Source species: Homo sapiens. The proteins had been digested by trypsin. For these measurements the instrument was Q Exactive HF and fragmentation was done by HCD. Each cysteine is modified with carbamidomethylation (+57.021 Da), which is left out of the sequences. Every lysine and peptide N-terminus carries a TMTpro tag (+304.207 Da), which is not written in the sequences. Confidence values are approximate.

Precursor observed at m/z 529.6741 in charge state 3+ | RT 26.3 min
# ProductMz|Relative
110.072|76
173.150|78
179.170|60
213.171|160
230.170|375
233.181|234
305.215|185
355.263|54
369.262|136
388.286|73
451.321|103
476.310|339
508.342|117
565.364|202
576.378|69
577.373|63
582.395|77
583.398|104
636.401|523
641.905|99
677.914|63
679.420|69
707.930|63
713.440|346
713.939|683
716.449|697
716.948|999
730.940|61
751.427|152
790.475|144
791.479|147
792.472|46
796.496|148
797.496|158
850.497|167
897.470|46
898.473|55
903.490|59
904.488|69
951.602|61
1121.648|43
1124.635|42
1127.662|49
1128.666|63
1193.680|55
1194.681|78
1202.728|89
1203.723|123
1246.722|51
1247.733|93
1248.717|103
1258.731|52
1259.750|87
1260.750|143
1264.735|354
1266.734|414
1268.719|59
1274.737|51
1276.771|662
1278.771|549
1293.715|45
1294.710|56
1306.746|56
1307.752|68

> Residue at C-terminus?
K, lysine.

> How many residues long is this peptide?
The peptide is 7 residues long.

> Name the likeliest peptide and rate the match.
KVDAGGK, probability 0.99

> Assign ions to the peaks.
636.401 y4, 476.310 b3++, 565.364 y3, 305.215 intact tag, 850.497 y6, 751.427 y5, 369.262 b1++, 508.342 y2, 451.321 y1

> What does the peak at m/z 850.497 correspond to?
The identity of the m/z 850.497 peak is y6: the last 6 residues (VDAGGK), charge 1+.

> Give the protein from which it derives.
Large ribosomal subunit protein eL6 (RPL6, Q02878), residues 20 to 26.

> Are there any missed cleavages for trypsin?
Yes: after K1 (1 in all).